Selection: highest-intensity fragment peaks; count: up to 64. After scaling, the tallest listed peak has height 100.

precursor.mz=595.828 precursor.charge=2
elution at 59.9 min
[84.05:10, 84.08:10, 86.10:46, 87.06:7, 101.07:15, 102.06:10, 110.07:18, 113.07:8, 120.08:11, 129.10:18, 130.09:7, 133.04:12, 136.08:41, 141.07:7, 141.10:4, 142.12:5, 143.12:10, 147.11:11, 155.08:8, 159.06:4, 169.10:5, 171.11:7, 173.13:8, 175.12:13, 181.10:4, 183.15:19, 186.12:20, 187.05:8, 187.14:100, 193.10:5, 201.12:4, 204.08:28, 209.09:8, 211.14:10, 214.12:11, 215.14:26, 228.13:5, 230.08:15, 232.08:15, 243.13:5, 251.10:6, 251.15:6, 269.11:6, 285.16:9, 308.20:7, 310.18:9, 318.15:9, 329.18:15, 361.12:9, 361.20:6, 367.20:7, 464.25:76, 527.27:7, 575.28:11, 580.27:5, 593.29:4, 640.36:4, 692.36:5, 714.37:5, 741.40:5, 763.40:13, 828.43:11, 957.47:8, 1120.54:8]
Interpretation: TINVAVEPGYK
Estimated probability: 0.90
Molecular formula: C54H87N13O17 | Calculated mass: 1189.6343 Da | Backbone bonds with an ion: 9 of 10 | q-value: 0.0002 | Precursor neutral mass: 1189.641 Da | Stretches of unproven order: T1-I2
Peak annotations: 187.14 a2; 464.25 y4; 86.10 L/I immonium; 136.08 Y immonium; 215.14 b2; 186.12 internal NV-CO; 129.10 y1-H2O; 329.18 b3; 763.40 y7; 214.12 internal NV; 147.11 y1; 575.28 y5-H2O; 84.05 E-H2O immonium; 102.06 E immonium; 143.12 internal VA-CO; 84.08 K-NH3 immonium; 285.16 internal NVA; 318.15 internal PGY; 310.18 y2; 155.08 internal PG; 367.20 y3; 87.06 N immonium; 171.11 internal VA; 130.09 y1-NH3; 692.36 y6; 228.13 internal IN; 593.29 y5

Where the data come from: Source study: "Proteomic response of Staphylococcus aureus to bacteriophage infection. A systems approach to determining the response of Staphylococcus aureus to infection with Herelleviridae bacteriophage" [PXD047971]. Sample from Staphylococcus aureus. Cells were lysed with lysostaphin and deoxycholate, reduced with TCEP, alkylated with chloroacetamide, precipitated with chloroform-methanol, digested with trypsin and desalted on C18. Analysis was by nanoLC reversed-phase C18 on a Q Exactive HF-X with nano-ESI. Enzymatic digestion was performed using trypsin.